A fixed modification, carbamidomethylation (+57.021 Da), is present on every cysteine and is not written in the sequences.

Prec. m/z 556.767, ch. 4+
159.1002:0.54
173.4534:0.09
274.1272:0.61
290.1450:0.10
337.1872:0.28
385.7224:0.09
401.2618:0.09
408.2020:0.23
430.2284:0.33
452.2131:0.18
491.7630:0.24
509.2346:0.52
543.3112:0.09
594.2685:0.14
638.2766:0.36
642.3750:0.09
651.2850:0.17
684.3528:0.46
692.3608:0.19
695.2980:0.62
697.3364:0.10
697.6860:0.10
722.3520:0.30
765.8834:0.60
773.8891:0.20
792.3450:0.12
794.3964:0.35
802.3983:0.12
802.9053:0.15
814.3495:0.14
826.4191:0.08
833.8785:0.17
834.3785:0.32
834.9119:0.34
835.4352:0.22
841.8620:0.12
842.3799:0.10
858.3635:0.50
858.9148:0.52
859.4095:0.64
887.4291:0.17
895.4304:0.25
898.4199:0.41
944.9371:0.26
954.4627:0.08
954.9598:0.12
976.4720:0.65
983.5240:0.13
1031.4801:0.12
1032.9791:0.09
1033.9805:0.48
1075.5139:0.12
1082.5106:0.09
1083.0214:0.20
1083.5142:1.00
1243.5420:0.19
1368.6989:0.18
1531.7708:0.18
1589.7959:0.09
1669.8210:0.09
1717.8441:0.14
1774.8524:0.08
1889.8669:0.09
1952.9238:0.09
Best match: FATDGEGYKPCDPQVIRDR
Estimated confidence: almost certain, 99%
Formula: C95H146N28O32S | Calculated mass: 2223.0379 Da | Matched intensity: 69% | Cleavages seen: 14 of 18 | Protein: Spectrin beta chain, non-erythrocytic 1 (Sptbn1, Q62261) | Protein positions: 594-612 | Protein's organism: Mus musculus
Matched peaks:
z1	159.1002
z2	274.1272
y2	290.1450
c3	337.1872
z6++	385.7224
z3	430.2284
c4	452.2131
z8++	491.7630
c5	509.2346
z4	543.3112
c6	638.2766
z5	642.3750
z11++	684.3528
c7	695.2980
z12++	765.8834
c14++	792.3450
z13++	794.3964
c8	858.3635
z14++	858.9148
z14++ isotope	859.4095
z15++	887.4291
c16++	898.4199
z16++	944.9371
c17++	976.4720
z8+H	983.5240
c18++	1033.9805
c10	1083.5142
c11	1243.5420
z11+H	1368.6989
z12+H	1531.7708
z15+H	1774.8524

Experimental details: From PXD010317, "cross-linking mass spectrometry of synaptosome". Biological source: Mus musculus. Recorded for this sample: run type: fraction series; strain: C57BL/6; material: hippocampus; extract: synaptosome fraction; treatment: DSSO cross-linking; fraction: SCX fraction 19. The sample was digested using trypsin. Spectra from LTQ Orbitrap Elite, fragmentation method ETD.